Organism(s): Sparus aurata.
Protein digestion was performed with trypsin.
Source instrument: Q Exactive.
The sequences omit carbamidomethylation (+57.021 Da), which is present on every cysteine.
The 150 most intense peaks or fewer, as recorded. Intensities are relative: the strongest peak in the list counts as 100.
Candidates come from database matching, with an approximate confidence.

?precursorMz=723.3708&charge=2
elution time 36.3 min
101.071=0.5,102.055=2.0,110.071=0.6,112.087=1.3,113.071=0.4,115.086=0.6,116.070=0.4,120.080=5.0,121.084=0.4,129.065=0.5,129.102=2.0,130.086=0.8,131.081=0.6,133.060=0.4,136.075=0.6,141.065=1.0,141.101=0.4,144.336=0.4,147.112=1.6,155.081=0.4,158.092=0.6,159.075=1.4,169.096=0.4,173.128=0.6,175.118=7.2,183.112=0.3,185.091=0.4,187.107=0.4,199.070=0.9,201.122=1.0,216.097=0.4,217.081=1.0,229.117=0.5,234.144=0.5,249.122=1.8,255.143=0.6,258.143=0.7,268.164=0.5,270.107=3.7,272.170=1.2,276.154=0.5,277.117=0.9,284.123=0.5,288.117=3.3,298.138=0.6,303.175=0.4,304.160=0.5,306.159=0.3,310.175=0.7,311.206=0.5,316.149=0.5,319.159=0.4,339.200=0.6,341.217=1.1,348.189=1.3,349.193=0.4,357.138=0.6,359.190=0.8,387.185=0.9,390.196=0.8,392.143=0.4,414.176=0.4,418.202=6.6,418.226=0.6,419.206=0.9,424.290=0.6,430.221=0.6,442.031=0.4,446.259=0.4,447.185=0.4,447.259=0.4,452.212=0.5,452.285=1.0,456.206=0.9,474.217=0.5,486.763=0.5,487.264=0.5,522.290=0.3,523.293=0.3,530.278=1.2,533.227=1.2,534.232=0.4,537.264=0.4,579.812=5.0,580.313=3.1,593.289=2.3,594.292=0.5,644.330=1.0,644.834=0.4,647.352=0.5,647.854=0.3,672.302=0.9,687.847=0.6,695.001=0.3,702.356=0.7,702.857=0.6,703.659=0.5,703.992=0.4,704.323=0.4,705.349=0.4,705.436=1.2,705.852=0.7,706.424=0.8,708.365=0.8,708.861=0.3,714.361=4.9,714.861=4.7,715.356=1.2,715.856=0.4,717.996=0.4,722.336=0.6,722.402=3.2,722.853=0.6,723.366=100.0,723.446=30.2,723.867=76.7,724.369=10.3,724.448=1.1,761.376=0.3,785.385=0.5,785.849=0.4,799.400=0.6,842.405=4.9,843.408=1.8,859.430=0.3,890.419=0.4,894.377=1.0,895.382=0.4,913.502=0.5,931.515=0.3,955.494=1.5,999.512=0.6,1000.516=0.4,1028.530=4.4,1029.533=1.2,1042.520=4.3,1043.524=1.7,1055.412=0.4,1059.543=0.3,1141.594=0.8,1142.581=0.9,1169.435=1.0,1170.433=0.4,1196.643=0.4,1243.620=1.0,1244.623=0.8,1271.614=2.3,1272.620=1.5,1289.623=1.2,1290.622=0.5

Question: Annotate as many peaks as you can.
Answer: 175.118 y1, 304.160 y2, 418.202 y3, 533.227 y4, 859.430 y7, 430.221 y7++, 486.763 y8++, 1059.543 y9, 530.278 y9++, 579.812 y10++, 687.847 y12++, 159.075 b2, 288.117 b3, 387.185 b4, 474.217 b5, 913.502 b9, 1028.530 b10, 1142.581 b11, 1271.614 b12, 158.092 y1-NH3, 672.302 y5-NH3, 785.385 y6-NH3, 842.405 y7-NH3, 955.494 y8-NH3, 1042.520 y9-NH3, 1141.594 y10-NH3, 141.065 b2-H2O, 270.107 b3-H2O, 456.206 b5-H2O, 131.081 a2, 359.190 a4, 1243.620 a12, 714.361 p-H2O++, 723.366 p++, 169.096 internal VS-H2O, 173.128 internal SI-CO, 183.112 internal SI-H2O, 187.107 internal VS, 199.070 internal SE-H2O, 201.122 internal SI, 217.081 internal SE, 229.117 internal EV, 258.143 internal SIG, 298.138 internal SEV-H2O, 316.149 internal SEV, 102.055 Imm-E, 112.087 Imm-R-NH3, 419.206 y3 M+1, 487.264 y8++ M+1, 534.232 y4 M+1, 580.313 y10++ M+1, 714.861 p-H2O++ M+1, 723.867 p++ M+1, 724.369 p++ M+2, 843.408 y7-NH3 M+1, 1029.533 b10 M+1, 1043.524 y9-NH3 M+1, 1244.623 a12 M+1, 1272.620 b12 M+1

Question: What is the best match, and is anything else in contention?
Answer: ASEVSIGIRDNER
Conf.: firm

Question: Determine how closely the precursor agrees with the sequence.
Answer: Theory gives m/z 723.3708; the error is then 0.0 ppm.

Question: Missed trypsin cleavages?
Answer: 1; cleavage was missed after R9.